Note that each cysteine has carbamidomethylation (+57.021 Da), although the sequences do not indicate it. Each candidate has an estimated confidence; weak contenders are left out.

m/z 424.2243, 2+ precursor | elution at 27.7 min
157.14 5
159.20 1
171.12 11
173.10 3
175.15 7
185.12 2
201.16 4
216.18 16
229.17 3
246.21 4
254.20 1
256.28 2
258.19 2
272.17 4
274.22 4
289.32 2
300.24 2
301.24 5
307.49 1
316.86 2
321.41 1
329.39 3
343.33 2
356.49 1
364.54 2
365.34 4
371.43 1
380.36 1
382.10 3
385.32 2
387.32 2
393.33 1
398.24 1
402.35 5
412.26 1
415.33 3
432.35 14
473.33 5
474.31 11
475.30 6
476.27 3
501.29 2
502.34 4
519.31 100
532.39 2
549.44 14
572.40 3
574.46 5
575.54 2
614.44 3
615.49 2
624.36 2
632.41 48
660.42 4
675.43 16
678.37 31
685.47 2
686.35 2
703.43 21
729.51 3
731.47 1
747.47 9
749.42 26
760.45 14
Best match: SGAISWAR
ID confidence: 99%
Mods: none | Formula: C37H58N12O11 | Calculated monoisotopic mass: 846.4348 Da | Error: -0.9 ppm | Matched intensity: 53% | Bonds covered: 7 of 7 | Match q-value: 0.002 | Measured neutral mass: 846.434 Da | Residues whose order the peaks leave open: none
Annotated peaks:
| m/z | ion |
|---|---|
| 157.14 | y1-18 |
| 175.15 | y1 |
| 216.18 | b3 |
| 229.17 | y2-17 |
| 246.21 | y2 |
| 301.24 | a4 |
| 316.86 | y5^2 |
| 432.35 | y3 |
| 502.34 | y4-17 |
| 519.31 | y4 |
| 614.44 | y5-18 |
| 615.49 | y5-18 13C |
| 632.41 | y5 |
| 686.35 | y6-17 |
| 703.43 | y6 |
| 760.45 | y7 |

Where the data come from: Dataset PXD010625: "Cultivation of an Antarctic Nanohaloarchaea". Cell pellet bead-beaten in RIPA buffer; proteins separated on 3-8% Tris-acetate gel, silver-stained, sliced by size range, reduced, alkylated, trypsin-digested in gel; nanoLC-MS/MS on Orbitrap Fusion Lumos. Digestion was done with trypsin. Instrument for these spectra: Orbitrap Fusion Lumos. Fragment masses are of low resolution, good to about 0.5 m/z.